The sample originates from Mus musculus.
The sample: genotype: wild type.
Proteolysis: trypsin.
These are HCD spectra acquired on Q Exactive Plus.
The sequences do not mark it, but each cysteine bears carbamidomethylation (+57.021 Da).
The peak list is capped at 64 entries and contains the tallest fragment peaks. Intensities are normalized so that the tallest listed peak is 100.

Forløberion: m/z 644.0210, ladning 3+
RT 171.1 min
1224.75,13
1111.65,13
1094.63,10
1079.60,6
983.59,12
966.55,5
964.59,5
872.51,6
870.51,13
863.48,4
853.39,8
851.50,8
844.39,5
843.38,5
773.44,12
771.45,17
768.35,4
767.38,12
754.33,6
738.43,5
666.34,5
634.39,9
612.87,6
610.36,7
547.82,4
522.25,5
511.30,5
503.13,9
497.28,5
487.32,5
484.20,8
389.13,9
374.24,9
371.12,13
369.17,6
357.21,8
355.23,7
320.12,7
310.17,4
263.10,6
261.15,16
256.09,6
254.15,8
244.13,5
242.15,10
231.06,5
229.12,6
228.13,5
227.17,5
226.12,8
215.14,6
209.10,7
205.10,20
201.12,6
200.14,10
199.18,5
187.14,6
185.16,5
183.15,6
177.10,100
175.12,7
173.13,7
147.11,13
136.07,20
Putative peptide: GFDDGTLLQIVHFLLNK
Estimated confidence: very high, 99%
Monoisotopic mass: 1929.0360 Da; Mass error: +2.7 ppm; Bonds covered: 12 of 16; Taxon: Mus musculus
What each peak is: 177.10 (a2+) | 205.10 (b2+) | 771.45 (y6+) | 261.15 (y2+) | 870.51 (y7+) | 1111.65 (y9+) | 1224.75 (y10+) | 147.11 (y1+) | 983.59 (y8+) | 200.14 (LN-CO internal) | 1094.63 (y9-NH3+) | 242.15 (LQ internal) | 389.13 (DDGT internal) | 634.39 (y5+) | 374.24 (y3+) | 355.23 (LLQ internal) | 320.12 (b3+) | 612.87 (y10++) | 187.14 (TL-CO internal) | 215.14 (TL internal) | 263.10 (FD internal) | 487.32 (y4+) | 199.18 (LL-CO internal) | 231.06 (DD internal) | 497.28 (IVHF internal) | 228.13 (LN internal) | 244.13 (y2-NH3+) | 227.17 (LL internal) | 511.30 (HFLL internal) | 863.48 (y15++) | 547.82 (y9-NH3++)